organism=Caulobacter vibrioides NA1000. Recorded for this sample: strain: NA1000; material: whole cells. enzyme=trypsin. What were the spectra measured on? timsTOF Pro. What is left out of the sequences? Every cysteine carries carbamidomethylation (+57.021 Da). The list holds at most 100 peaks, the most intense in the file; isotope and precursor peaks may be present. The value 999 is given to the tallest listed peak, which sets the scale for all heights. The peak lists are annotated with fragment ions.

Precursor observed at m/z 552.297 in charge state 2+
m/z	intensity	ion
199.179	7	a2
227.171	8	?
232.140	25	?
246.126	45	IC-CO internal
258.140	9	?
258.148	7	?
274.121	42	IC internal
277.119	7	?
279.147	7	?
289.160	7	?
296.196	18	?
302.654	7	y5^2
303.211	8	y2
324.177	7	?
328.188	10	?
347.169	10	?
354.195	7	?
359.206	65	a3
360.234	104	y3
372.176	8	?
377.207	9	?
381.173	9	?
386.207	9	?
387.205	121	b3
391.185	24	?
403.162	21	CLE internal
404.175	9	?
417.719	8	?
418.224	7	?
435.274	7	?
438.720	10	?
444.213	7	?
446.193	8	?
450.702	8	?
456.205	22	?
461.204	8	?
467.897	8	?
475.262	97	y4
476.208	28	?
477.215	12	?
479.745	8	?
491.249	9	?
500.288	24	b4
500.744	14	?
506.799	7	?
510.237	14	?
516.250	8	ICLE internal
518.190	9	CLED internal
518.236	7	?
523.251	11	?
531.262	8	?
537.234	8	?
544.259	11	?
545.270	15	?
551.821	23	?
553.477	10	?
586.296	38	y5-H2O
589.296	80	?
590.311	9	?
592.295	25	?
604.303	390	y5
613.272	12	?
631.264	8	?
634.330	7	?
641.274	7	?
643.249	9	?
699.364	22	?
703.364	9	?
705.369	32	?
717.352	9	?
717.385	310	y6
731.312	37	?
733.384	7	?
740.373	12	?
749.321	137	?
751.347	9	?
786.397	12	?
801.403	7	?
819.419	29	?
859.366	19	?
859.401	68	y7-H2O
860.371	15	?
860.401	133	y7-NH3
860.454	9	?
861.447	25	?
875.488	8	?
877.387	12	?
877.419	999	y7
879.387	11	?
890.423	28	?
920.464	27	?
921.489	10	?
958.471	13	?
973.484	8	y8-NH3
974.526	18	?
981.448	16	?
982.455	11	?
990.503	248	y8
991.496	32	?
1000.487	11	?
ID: LICLEDGRK
Est. probability: 0.99
Mods: only the fixed ones; Molecular formula: C46H82N14O15S; Calculated mass: 1102.5805 Da; Backbone bonds with an ion: 7 of 8; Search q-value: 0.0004; Protein match: ROS/MUCR transcriptional regulator MucR2 (mucR2, A0A0H3C684); Protein positions: 70-78; Protein's organism: Caulobacter vibrioides; Precursor neutral mass: 1102.579 Da; Order taken from the database: R8-K9